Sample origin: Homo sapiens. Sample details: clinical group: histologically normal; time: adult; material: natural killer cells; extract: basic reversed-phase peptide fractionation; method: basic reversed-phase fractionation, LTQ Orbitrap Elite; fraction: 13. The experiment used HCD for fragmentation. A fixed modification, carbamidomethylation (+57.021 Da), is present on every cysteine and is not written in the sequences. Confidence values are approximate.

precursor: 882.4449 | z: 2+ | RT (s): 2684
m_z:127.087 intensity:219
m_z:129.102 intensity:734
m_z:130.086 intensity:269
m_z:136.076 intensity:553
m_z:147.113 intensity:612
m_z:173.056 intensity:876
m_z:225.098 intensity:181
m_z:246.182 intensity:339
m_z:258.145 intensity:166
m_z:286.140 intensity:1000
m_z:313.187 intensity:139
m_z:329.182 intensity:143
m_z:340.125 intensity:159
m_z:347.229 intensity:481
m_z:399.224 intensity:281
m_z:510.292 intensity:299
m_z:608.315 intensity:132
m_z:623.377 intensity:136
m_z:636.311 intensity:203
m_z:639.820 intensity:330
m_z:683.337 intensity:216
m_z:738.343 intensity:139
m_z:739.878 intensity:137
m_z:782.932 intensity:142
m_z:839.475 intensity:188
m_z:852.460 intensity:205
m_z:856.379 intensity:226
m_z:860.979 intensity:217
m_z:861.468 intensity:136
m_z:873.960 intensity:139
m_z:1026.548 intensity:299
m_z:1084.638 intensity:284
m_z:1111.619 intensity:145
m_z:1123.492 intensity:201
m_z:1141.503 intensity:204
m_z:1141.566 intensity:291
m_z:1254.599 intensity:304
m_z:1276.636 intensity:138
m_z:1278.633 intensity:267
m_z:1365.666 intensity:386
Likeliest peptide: (carb)-EILSHDSTSQLYTVK (confidence 99%)
Modified residues: carbamylation on the N-terminus; Elemental formula: C76H122N20O28; Calculated mass: 1762.8737 Da; Precursor mass error: +0.9 ppm; Cleavages seen: 11 of 14; Measured neutral mass: 1762.875 Da; Order taken from the database: S7-Q10
Marked peaks: 129.102 y1-H2O | 130.086 y1-NH3 | 136.076 imm Y | 147.113 y1 | 173.056 b1 | 225.098 internal-SH | 246.182 y2 | 258.145 a2 | 286.140 b2 | 329.182 internal-SQL | 340.125 internal-SHD | 347.229 y3 | 399.224 b3 | 510.292 y4 | 623.377 y5 | 639.820 y11²⁺ | 683.337 y12²⁺ | 738.343 b6 | 739.878 y13²⁺ | 1026.548 y9 | 1141.503 b10 | 1141.566 y10 | 1254.599 b11 | 1278.633 y11 | 1365.666 y12